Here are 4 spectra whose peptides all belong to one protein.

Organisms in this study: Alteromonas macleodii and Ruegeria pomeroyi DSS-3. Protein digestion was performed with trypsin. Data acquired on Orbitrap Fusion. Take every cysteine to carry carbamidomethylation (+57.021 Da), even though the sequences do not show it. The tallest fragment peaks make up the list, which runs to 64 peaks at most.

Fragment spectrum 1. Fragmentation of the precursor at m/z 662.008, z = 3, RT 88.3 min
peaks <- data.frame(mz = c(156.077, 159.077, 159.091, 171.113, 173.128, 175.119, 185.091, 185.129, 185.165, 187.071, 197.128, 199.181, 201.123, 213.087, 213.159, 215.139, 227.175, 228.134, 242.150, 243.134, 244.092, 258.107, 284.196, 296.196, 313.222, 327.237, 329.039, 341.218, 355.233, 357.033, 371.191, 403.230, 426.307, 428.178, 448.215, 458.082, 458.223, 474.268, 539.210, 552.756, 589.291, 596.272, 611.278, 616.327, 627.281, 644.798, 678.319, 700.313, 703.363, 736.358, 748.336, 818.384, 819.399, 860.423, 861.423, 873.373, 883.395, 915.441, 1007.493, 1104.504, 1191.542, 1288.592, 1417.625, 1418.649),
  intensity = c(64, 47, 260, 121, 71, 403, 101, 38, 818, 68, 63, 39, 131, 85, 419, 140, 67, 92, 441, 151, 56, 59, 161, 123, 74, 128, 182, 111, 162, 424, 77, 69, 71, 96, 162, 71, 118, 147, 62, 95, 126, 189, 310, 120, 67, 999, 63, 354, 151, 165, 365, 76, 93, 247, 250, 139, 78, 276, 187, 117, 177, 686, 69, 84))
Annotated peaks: 159.077: GE-CO internal, 171.113: VA internal, 175.119: y(1)+, 185.091: PS internal, 185.165: a(2)+, 187.071: GE internal, 199.181: LL-CO internal, 213.159: b(2)+, 215.139: LE-CO internal, 227.175: LL internal, 228.134: VAG internal, 242.150: AGL internal, 243.134: LE internal, 244.092: GGE internal, 284.196: b(3)+, 313.222: a(4)+, 341.218: b(4)+, 355.233: AGLL internal, 428.178: PSGGE internal, 448.215: y(4)+, 552.756: y(10)++, 596.272: y(11)++, 611.278: y(5)+, 644.798: y(12)++, 700.313: y(13)-H2O++, 748.336: y(6)+, 861.423: y(7)+, 1104.504: y(10)+, 1191.542: y(11)+, 1288.592: y(12)+, 1417.625: y(13)+
Peptide call: LVAGLLEPSGGEIHYSGER
Confidence: secure

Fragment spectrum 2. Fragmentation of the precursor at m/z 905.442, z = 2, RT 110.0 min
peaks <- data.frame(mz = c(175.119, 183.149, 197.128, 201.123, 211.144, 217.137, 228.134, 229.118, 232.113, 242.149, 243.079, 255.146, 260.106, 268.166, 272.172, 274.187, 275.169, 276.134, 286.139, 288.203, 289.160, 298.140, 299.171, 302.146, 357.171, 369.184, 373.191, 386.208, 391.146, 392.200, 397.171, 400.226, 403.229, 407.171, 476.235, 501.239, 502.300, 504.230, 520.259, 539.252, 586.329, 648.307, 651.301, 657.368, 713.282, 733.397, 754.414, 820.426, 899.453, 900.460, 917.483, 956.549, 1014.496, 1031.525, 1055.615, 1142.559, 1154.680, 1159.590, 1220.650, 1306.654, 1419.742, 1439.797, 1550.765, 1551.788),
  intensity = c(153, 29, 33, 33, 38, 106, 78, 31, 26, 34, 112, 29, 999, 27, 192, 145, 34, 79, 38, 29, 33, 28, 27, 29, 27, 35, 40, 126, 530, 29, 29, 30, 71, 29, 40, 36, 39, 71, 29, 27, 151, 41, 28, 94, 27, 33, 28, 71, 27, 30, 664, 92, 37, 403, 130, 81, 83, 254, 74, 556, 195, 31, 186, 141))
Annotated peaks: 175.119: y(1)+, 201.123: SL internal, 228.134: LN internal, 232.113: a(2)+, 243.079: b(2)-NH3+, 255.146: y(2)-NH3+, 260.106: b(2)+, 272.172: y(2)+, 276.134: FQ internal, 369.184: y(3)-NH3+, 373.191: QMI internal, 391.146: b(3)+, 392.200: MIF internal, 476.235: a(4)+, 504.230: b(4)+, 520.259: QMIF internal, 586.329: y(5)+, 651.301: b(5)+, 657.368: y(6)+, 820.426: y(7)+, 900.460: y(8)-NH3+, 917.483: y(8)+, 1014.496: y(9)-NH3+, 1031.525: y(9)+, 1142.559: y(10)-NH3+, 1159.590: y(10)+, 1306.654: y(11)+, 1419.742: y(12)+, 1550.765: y(13)+
Peptide call: MQMIFQNPYASLNPR
Confidence: secure

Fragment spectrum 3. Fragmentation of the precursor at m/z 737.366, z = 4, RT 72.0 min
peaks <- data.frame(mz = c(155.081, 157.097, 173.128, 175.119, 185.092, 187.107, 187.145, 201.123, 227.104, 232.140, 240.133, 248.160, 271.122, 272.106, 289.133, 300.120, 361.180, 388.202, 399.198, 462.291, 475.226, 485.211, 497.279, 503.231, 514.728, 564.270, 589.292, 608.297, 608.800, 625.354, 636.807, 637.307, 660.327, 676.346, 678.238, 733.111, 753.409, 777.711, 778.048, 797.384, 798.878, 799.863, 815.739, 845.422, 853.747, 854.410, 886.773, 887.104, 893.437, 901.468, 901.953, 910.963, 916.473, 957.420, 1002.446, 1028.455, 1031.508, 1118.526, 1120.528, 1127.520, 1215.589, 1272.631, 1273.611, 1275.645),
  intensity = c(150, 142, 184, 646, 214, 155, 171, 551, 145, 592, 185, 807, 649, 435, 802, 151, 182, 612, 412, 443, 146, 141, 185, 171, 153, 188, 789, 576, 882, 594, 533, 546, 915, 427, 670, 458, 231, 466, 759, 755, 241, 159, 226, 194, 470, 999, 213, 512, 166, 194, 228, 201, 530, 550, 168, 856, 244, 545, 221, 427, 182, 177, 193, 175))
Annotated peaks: 175.119: y(1)+, 232.140: y(2)+, 271.122: b(2)-H2O+, 272.106: b(2)-NH3+, 289.133: b(2)+, 361.180: y(3)+, 388.202: b(3)+, 399.198: y(7)++, 485.211: b(4)-H2O+, 503.231: b(4)+, 514.728: y(9)++, 564.270: y(10)++, 589.292: y(5)+, 660.327: y(6)+, 733.111: precursor-NH3++++, 777.711: y(21)+++, 778.048: y(21)+++ 13C, 797.384: y(7)+, 798.878: y(15)++, 853.747: y(23)+++, 886.773: y(24)+++, 887.104: y(24)+++ 13C, 901.953: b(16)-NH3++, 957.420: y(8)+, 1028.455: y(9)+, 1127.520: y(10)+
Peptide call: CKVDLPRPQQQPDGSLVACHAVEEGR
Confidence: secure
Probably mixed in: LSGPSDYQYTITK, charge 2, m/z 736.86; its peaks: 201.123: b(2)+, 248.160: y(2)+, 462.291: y(4)+, 625.354: y(5)+, 753.409: y(6)+, 916.473: y(7)+, 1031.508: y(8)+, 1118.526: y(9)+, 1215.589: y(10)+

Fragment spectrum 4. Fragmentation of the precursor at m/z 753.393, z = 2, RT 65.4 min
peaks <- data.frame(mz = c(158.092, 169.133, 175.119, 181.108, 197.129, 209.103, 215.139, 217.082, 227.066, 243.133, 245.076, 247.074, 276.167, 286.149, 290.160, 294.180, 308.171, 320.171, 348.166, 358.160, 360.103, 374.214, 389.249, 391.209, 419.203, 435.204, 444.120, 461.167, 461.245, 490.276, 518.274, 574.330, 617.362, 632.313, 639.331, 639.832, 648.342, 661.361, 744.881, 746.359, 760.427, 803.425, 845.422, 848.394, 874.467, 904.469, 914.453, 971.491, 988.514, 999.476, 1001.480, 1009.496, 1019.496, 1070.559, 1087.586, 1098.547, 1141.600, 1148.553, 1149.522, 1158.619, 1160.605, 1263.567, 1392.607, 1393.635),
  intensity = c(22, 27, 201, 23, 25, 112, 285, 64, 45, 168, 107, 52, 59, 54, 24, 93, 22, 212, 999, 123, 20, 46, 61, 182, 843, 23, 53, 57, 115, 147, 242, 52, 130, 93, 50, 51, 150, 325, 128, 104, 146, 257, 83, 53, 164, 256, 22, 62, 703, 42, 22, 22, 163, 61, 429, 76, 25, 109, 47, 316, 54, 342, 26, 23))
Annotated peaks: 158.092: y(1)-NH3+, 175.119: y(1)+, 181.108: HA-CO internal, 209.103: HA internal, 286.149: y(2)-NH3+, 308.171: VHA internal, 320.171: a(3)+, 348.166: b(3)+, 374.214: y(3)+, 391.209: a(4)+, 419.203: b(4)+, 461.245: y(4)+, 490.276: a(5)+, 518.274: b(5)+, 574.330: y(5)+, 632.313: b(6)+, 639.832: y(12)-NH3++, 648.342: y(12)++, 661.361: y(6)+, 744.881: precursor-NH3++, 746.359: b(7)+, 760.427: y(7)+, 845.422: b(8)+, 874.467: y(8)+, 914.453: b(9)-H2O+, 971.491: y(9)-NH3+, 988.514: y(9)+, 1070.559: y(10)-NH3+, 1087.586: y(10)+, 1141.600: y(11)-NH3+, 1158.619: y(11)+
Peptide call: [-17.0265]-QVHAVNNVSLSAQR
Confidence: secure
Probably mixed in: LEDEDTGEVELTR, charge 2, m/z 753.35; its peaks: 243.133: b(2)+, 276.167: y(2)+, 358.160: b(3)+, 389.249: y(3)+, 617.362: y(5)+, 803.425: y(7)+, 904.469: y(8)+, 1019.496: y(9)+, 1263.567: y(11)+, 1392.607: y(12)+

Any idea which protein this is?
Oligopeptide/dipeptide ABC transporter, ATP-binding protein (SPO3778, Q5LLY7, Ruegeria pomeroyi).

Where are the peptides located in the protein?
QVHAVNNVSLSAQR (42-55), LVAGLLEPSGGEIHYSGER (75-93), MQMIFQNPYASLNPR (109-123), CKVDLPRPQQQPDGSLVACHAVEEGR (314-339).

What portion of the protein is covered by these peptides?
Sequence coverage is 22% (74 of 342 residues).